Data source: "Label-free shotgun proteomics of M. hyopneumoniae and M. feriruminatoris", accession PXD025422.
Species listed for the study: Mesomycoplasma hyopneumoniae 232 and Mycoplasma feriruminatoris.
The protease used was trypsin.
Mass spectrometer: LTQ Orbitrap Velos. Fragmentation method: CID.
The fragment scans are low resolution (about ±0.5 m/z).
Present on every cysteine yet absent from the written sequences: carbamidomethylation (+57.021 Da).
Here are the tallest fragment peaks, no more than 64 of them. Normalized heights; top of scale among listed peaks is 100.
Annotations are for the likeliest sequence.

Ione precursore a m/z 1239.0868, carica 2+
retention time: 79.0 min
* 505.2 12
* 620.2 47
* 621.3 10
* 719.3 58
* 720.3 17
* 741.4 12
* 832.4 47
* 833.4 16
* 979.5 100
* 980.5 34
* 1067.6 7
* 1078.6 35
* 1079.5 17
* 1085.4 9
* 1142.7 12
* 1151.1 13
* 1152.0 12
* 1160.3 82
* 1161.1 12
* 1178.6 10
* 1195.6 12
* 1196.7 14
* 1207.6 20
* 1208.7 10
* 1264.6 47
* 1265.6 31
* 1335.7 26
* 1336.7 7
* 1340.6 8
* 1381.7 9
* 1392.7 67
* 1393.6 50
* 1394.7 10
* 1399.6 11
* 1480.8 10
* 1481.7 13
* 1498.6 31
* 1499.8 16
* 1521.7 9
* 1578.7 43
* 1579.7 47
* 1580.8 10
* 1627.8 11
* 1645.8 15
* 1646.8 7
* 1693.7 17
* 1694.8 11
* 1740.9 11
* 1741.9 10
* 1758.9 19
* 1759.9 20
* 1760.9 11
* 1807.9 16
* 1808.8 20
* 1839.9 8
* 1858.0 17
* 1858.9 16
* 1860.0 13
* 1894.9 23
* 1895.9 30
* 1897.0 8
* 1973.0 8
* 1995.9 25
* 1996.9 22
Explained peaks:
505.2: y4
620.2: y5
719.3: y6
832.4: y7
979.5: y8
1078.6: y9
1207.6: y10
1264.6: y11
1335.7: y12
1392.7: y13
1521.7: y14
1578.7: y15
1693.7: y16
1807.9: y17
1894.9: y18
1995.9: y19
1160.3: y22²⁺
1085.4: b11
1142.7: b12
1399.6: b15
1498.6: b16
1645.8: b17
1758.9: b18
1858.0: b19
1973.0: b20
1151.1: y22-H2O²⁺
1067.6: b11-H2O
1196.7: b13-NH3
1381.7: b15-H2O
1480.8: b16-H2O
1481.7: b16-NH3
1627.8: b17-H2O
1740.9: b18-H2O
1839.9: b19-H2O
1195.6: b13-H2O or y23²⁺
621.3: y5 iso1
720.3: y6 iso1
833.4: y7 iso1
980.5: y8 iso1
1079.5: y9 iso1
1208.7: y10 iso1
1265.6: y11 iso1
1336.7: y12 iso1
1393.6: y13 iso1
1499.8: b16 iso1
1579.7: y15 iso1
1646.8: b17 iso1
1694.8: y16 iso1
1741.9: b18-H2O iso1
1759.9: b18 iso1
1808.8: y17 iso1
1858.9: b19 iso1
1895.9: y18 iso1
1996.9: y19 iso1
Best match: SAPILTSNDGEGAGEVFIVDDENK, confident, 99%
Monoisotopic mass: 2476.1605 Da; Share of listed intensity explained: 93%; Backbone bonds with an ion: 17 of 23; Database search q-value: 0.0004; Protein: Asparagine--tRNA ligase (asnS, Q600N9); Position in protein: 158-181; Organism: Mesomycoplasma hyopneumoniae; Neutral mass: 2476.159 Da; Peptide ends: one end was not made by the enzyme; Residues whose order the peaks leave open: S1-A2, P3-L5, D21-K24